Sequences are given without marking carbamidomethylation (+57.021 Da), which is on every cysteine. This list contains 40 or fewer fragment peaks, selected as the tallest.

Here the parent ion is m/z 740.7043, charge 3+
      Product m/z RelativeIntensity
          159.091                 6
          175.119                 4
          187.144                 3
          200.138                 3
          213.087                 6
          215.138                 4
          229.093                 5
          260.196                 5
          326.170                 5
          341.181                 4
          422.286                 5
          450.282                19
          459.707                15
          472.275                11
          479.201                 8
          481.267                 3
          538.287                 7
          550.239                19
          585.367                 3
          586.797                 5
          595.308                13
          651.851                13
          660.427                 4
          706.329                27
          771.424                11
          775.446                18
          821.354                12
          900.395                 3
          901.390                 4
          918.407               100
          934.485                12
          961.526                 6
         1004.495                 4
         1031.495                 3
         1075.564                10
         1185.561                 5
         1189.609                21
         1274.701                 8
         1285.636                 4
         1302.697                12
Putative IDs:
1. RPPVPLDWNNLPDGVAGCSR, firm, 99%
Elemental formula: C96H150N30O29S
Calculated monoisotopic mass: 2219.0906 Da
Cleavages seen: 11 of 19
Species: Nasonia vitripennis
Residues whose order the peaks leave open: R1-V4, P5-D7, G14-V15, G17-S19
Matched peaks:
immonium W	159.091
y1	175.119
PD internal	213.087
NN internal	229.093
PLD internal	326.170
a4	422.286
b4	450.282
y9++	459.707
y4	479.201
b8++	481.267
b9++	538.287
y5	550.239
b10-NH3++	586.797
b10++	595.308
b11++	651.851
y7	706.329
b7	775.446
y8	821.354
y9-H2O	900.395
y9-NH3	901.390
y9	918.407
b8	961.526
y10	1031.495
b9	1075.564
b10	1189.609
a11	1274.701
b11	1302.697
Apparently also in the isolation window: KVPTM(ox)FASGSYVYGELPDLK (3+), giving y2 260.196, y4 472.275, y7 771.424, y8 934.485, b11 1185.561

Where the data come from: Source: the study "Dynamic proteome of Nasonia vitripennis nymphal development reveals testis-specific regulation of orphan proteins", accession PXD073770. The sample was prepared from Nasonia vitripennis. Digestion enzyme: trypsin. Acquisition was done on Q Exactive HF.